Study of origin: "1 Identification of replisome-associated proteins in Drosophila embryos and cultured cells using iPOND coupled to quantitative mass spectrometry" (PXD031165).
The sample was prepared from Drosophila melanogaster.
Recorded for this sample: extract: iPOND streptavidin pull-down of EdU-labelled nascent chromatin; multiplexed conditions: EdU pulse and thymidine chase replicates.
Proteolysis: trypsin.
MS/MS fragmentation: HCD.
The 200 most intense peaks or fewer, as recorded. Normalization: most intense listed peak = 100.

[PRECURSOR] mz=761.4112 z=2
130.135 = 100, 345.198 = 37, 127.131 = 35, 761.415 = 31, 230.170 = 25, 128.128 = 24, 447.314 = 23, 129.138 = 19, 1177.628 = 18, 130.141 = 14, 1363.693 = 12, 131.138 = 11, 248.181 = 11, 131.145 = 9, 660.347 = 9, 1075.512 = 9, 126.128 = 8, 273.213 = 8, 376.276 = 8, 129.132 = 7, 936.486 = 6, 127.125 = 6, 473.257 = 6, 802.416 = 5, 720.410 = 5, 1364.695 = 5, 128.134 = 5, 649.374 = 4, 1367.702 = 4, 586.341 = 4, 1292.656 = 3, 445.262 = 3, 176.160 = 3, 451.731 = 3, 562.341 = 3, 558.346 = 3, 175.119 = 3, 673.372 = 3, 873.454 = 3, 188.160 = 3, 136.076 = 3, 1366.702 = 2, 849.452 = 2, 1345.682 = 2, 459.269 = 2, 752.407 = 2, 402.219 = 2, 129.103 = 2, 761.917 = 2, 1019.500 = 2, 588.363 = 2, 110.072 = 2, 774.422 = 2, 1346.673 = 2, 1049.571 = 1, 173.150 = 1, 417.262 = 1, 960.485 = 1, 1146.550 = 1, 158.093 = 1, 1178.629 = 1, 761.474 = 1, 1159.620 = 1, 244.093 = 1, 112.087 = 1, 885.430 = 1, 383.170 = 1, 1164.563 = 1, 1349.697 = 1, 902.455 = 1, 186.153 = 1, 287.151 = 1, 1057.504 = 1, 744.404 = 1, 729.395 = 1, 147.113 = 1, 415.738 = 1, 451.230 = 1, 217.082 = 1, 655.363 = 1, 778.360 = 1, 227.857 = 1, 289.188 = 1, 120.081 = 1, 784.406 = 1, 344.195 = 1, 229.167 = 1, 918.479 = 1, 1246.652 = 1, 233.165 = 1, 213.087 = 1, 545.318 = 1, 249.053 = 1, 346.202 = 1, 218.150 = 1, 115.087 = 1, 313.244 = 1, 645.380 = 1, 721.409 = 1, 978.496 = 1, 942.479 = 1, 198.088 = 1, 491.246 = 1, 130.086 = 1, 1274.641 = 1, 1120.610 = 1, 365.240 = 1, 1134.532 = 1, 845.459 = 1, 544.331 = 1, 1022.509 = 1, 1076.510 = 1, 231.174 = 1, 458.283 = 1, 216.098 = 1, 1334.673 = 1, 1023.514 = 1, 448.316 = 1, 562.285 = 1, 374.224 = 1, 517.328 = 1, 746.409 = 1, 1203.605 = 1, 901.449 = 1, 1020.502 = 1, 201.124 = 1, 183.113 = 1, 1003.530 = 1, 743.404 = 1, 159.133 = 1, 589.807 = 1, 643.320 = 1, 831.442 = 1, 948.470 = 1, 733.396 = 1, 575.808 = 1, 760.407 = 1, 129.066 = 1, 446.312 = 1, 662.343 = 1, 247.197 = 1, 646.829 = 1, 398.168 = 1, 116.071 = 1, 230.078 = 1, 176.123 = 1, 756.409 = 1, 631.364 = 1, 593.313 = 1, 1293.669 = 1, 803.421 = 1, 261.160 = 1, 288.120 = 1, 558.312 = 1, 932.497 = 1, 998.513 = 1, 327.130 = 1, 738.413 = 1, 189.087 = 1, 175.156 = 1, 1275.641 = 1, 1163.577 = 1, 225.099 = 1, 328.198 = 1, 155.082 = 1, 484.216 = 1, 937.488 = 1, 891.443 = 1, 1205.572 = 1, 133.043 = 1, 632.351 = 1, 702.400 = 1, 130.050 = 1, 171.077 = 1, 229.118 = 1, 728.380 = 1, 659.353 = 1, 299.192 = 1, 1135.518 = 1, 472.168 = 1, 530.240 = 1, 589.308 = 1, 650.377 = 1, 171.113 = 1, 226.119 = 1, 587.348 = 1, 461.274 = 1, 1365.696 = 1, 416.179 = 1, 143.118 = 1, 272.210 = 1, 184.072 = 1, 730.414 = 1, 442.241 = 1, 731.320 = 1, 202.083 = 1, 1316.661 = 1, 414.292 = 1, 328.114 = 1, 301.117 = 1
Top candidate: [+229.1629]-DGAISEASDAK[+229.1629] - very high, 99%
Formula: C58[13C]8H110N14[15N]2O24; Precursor mass error: -0.6 ppm; Explained intensity: 77%; Cleavages seen: 10 of 10
Fragment assignments: y1 = 376.28, y2 = 447.31, y3 = 562.34, y4 = 649.37, y5 = 720.41, y6 = 849.45, y7 = 936.49, y8 = 1049.57, y9 = 1120.61, y10 = 1177.63, b1 = 345.20, b2 = 402.22, b3 = 473.26, b4 = 586.34, b5 = 673.37, b6 = 802.42, b7 = 873.45, b8 = 960.49, b9 = 1075.51, b10 = 1146.55, y3-H2O = 544.33, y3-NH3 = 545.32, y4-H2O = 631.36, y4-NH3 = 632.35, y5-H2O = 702.40, y6-H2O = 831.44, y7-H2O = 918.48, y10-H2O = 1159.62, b5-H2O = 655.36, b6-H2O = 784.41, b8-H2O = 942.48, b9-H2O = 1057.50, a2 = 374.22, a3 = 445.26, a4 = 558.35, a5 = 645.38, a6 = 774.42, a7 = 845.46, a8 = 932.50, precursor-H2O++ = 752.41, precursor++ = 761.42, int. GA = 129.07, int. IS-H2O = 183.11, int. SE-CO = 189.09, int. IS = 201.12, int. SE = 217.08, int. SEA = 288.12, intact tag = 230.17, reporter = 126.13, reporter = 127.13, reporter = 127.13, reporter = 128.13, reporter = 128.13, reporter = 129.13, reporter = 129.14, reporter = 130.14, reporter = 130.14, reporter = 131.14, reporter = 131.15, intact tag isotope = 231.17, b1 isotope = 346.20, y2 isotope = 448.32, b4 isotope = 587.35, y4 isotope = 650.38, y5 isotope = 721.41, precursor++ isotope = 761.92, b6 isotope = 803.42, y7 isotope = 937.49, b9 isotope = 1076.51, y10 isotope = 1178.63